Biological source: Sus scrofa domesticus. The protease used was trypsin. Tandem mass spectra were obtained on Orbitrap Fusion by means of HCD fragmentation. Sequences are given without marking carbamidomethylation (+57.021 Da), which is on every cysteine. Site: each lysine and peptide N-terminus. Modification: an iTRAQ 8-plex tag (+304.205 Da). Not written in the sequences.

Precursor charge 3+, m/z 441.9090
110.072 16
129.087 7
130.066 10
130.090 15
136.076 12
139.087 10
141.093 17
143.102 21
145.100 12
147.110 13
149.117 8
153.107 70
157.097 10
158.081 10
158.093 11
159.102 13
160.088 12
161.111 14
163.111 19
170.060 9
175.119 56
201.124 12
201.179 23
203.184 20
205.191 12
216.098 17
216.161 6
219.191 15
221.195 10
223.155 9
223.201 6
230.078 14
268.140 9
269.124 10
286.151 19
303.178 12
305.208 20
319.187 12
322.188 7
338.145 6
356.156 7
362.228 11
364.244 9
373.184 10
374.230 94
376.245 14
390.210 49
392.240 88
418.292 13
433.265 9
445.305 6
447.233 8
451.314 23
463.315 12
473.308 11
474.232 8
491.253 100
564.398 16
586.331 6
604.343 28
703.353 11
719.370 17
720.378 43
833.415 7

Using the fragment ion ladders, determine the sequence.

Neutral precursor mass: 1322.705 Da, from m/z 441.9090 at charge 3+.

y ladder as read from the C-terminus, with water plus a proton (19.018) as the base:
y1 175.119: +156.101 = R
y2 303.178: +128.059 = Q
y3 390.210: +87.032 = S
y4 491.253: +101.043 = T
y5 604.343: +113.090 = L/I
y6 719.370: +115.027 = D
y7 833.415: +114.045 = N
From the final y ion to the full peptide (MH+): 490.30 = possibly W, or S + V, after taking off the terminal +304.21

These singly charged ions give only part of the sequence: <gap 490.30>NDLTSQR. L stands for leucine or isoleucine, which have the same mass.

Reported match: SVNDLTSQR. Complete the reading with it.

490.30: [iTRAQ8plex]-SV, 490.306 by calculation
Its calculated mass is 1322.710 Da, and the precursor gives 1322.705.

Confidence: 99%
Annotated peaks:
m/z 158.093: y1-NH3
m/z 175.119: y1
m/z 216.098: int SQ
m/z 230.078: int ND
m/z 286.151: y2-NH3
m/z 303.178: y2
m/z 373.184: y3-NH3
m/z 390.210: y3
m/z 463.315: a2
m/z 473.308: b2-H2O
m/z 474.232: y4-NH3
m/z 491.253: y4
m/z 586.331: y5-H2O
m/z 604.343: y5
m/z 703.353: b4-NH3
m/z 719.370: y6
m/z 720.378: b4
m/z 833.415: y7